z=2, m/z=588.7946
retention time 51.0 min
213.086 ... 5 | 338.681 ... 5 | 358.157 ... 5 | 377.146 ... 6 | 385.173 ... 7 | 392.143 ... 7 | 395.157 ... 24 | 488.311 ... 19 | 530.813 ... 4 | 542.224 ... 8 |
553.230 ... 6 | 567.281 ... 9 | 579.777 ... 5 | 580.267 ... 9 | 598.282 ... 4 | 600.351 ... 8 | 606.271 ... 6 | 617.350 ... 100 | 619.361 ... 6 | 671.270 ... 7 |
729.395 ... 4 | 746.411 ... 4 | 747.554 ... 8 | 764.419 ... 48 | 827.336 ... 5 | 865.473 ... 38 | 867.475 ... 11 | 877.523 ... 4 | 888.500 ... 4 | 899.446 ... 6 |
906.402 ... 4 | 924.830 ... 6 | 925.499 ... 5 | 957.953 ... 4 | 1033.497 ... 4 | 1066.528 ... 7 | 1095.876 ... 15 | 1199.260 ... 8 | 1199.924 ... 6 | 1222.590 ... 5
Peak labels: y_5 = 617.350, y_6 = 764.419, y_7 = 865.473, b_4-H2O = 395.157, y_4 = 488.311, b_5-H2O = 542.224, internal FED = 392.143, b_6-H2O = 671.270, prec-H2O^2 = 579.777, y_6-H2O = 746.411
Interpretation: [Gln->pyro-Glu]-QAETFEDLLK
Estimated probability: 90%
Mods: cyclisation to pyroglutamate on the N-terminus | Bonds covered: 4 of 9 | Protein's organism: Flavobacterium johnsoniae | Order not fixed by the main ion series: Q1-E3, D7-K10

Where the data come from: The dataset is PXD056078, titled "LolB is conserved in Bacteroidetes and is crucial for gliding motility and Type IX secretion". Material from Flavobacterium johnsoniae was analysed. Digestion: trypsin. MS/MS acquired on timsTOF Pro.